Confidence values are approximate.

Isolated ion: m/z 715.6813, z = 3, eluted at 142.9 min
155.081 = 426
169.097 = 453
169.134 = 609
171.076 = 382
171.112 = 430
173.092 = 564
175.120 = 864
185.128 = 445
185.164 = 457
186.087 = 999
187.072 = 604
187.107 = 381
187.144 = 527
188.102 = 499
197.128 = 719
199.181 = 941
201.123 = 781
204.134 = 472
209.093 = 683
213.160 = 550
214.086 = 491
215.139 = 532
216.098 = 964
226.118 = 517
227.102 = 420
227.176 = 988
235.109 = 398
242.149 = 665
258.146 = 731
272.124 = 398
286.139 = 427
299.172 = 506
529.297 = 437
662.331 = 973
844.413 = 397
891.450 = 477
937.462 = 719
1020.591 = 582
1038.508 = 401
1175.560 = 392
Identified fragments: 529.30 = y5+, 891.45 = y8+, 1038.51 = y9+, 844.41 = y15++, 937.46 = y17++, 272.12 = b3+, 258.15 = y2-H2O+
Sequence: GDVGEGDLVQHFSQFGPVEK [90%]
PTMs: none
Calculated monoisotopic mass: 2144.0174 Da
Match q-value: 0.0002
Protein match: Heterogeneous nuclear ribonucleoprotein A0 (LOC100226815, A0A674GY67)
Order taken from the database: G1-V3, G4-E5, G6-H11, S13-F15, G16-K20

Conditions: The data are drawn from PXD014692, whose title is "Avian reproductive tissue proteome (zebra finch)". Species sampled: Taeniopygia guttata. The protease here was trypsin. Fragment spectra were generated by HCD and measured on Q Exactive.